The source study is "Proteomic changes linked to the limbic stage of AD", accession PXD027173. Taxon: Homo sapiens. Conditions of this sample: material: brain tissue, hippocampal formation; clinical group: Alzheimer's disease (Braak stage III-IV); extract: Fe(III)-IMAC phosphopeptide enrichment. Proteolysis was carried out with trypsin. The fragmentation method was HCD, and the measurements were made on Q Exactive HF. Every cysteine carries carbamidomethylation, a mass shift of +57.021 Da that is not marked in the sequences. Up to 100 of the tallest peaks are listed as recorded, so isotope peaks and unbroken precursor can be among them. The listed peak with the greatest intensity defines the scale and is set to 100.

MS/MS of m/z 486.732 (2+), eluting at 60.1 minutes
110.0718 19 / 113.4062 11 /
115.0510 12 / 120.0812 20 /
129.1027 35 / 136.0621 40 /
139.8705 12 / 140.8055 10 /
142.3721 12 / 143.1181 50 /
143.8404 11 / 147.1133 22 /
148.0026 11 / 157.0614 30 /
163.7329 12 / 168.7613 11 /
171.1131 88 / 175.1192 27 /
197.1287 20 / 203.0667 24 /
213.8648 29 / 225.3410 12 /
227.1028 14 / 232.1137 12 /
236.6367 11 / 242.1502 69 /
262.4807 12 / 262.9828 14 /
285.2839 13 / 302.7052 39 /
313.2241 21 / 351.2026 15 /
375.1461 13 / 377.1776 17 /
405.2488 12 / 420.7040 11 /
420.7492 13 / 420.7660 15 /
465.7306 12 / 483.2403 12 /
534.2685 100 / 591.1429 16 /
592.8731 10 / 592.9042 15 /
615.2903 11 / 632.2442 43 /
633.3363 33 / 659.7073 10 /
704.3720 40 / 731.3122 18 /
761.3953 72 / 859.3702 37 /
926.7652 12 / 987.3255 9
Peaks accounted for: y1 at 147.1133, y3 at 351.2026, y6 at 632.2442, y7 at 731.3122, y9 at 859.3702, b2 at 171.1131, b3 at 242.1502, y1-H2O at 129.1027, y6-H3PO4 at 534.2685, y7-H3PO4 at 633.3363, y8-H3PO4 at 704.3720, y9-H3PO4 at 761.3953, a2 at 143.1181, int(GG) at 115.0510, Imm-F at 120.0812
Best match: LGAVGGS[Phospho]GFK [confident, 99%]
Mods: phosphorylation on S7
Calculated mass: 971.4477 Da
Backbone bonds with an ion: 6 of 9
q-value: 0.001
Organism: Homo sapiens